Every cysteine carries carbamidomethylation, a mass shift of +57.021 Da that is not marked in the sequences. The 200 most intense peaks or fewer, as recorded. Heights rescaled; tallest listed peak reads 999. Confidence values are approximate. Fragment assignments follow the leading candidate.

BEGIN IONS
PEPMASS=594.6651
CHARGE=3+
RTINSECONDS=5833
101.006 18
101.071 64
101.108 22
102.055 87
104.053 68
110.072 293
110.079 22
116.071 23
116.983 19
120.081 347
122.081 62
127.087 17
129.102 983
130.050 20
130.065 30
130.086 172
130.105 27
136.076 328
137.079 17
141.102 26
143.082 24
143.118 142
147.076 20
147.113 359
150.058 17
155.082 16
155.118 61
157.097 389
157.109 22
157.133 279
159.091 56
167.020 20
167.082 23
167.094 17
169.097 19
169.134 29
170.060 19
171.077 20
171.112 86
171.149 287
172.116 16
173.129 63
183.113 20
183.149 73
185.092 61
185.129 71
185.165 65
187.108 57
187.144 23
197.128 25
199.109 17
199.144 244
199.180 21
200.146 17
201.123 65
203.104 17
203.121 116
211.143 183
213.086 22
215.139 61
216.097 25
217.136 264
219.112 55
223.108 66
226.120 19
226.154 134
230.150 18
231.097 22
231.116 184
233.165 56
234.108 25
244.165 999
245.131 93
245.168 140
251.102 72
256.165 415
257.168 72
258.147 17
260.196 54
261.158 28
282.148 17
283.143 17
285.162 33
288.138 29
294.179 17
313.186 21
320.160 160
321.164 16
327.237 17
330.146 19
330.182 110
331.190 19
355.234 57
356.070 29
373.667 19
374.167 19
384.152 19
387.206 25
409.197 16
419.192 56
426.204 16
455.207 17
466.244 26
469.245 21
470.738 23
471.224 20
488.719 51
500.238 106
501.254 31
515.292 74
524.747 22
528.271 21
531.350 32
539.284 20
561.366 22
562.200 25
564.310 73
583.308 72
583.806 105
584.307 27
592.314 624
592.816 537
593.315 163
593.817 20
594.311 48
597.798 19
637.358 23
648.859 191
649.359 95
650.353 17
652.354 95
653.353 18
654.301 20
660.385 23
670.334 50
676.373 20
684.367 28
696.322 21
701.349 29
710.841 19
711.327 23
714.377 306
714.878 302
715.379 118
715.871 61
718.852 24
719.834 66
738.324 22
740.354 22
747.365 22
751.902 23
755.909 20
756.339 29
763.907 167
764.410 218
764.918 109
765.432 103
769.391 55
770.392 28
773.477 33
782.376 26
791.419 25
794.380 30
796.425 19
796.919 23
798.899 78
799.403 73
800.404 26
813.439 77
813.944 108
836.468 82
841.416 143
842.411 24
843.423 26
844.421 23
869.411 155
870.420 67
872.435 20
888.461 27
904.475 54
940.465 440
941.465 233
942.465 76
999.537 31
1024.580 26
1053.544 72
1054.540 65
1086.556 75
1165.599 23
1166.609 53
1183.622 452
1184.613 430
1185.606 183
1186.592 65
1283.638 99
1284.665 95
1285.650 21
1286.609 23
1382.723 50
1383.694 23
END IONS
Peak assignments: 147.11 -> y1 +K, 244.17 -> y2 +P, 515.29 -> y4 +RD, 258.15 -> y4++, 652.35 -> y5 +H, 765.43 -> y6 +L, 836.47 -> y7 +A, 999.54 -> y8 +Y, 1086.56 -> y9 +S, 1183.62 -> y10 +P, 592.31 -> y10++, 648.86 -> y11++ +I, 714.38 -> y12++ +M, 763.91 -> y13++ +V, 813.44 -> y14++ +V, 157.10 -> b2 +GV, 256.17 -> b3 +V, 355.23 -> b4 +V, 130.09 -> y1-NH3, 226.15 -> y2-H2O, 1165.60 -> y10-H2O, 583.31 -> y10-H2O++, 583.81 -> y10-NH3++, 129.10 -> a2, 327.24 -> a4, 157.13 -> internal AL-CO, 167.08 -> internal PS-H2O, 171.15 -> internal VV-CO, 183.15 -> internal IP-CO, 185.09 -> internal PS, 185.13 -> internal AL, 199.14 -> internal VV, 203.12 -> internal VM-CO, 211.14 -> internal IP, 213.09 -> internal DP, 217.14 -> internal MI-CO, 223.11 -> internal SY-CO, 231.12 -> internal VM, 245.13 -> internal MI, 251.10 -> internal SY, 330.18 -> internal VVM, 409.20 -> internal HRD, 419.19 -> internal PSYA, 101.11 -> Imm-K, 104.05 -> Imm-M, 110.07 -> Imm-H, 136.08 -> Imm-Y, 137.08 -> Imm-Y iso1, 200.15 -> internal VV iso1, 245.17 -> y2 iso1, 257.17 -> b3 iso1, 584.31 -> y10-NH3++ iso1, 592.82 -> y10++ iso1, 593.32 -> y10++ iso2, 593.82 -> y10++ iso3, 649.36 -> y11++ iso1, 653.35 -> y5 iso1, 714.88 -> y12++ iso1, 715.38 -> y12++ iso2, 764.41 -> y13++ iso1, 764.92 -> y13++ iso2, 813.94 -> y14++ iso1
Best match: GVVVMIPSYALHRDPK, 99%
PTMs: none | Matched intensity: 62% | Bond coverage: 13 of 15 | Taxon: Homo sapiens | Observed mass: 1780.973 Da

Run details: The sample was obtained from Homo sapiens. Enzymatic digestion was performed using trypsin. For these spectra the fragmentation method was HCD.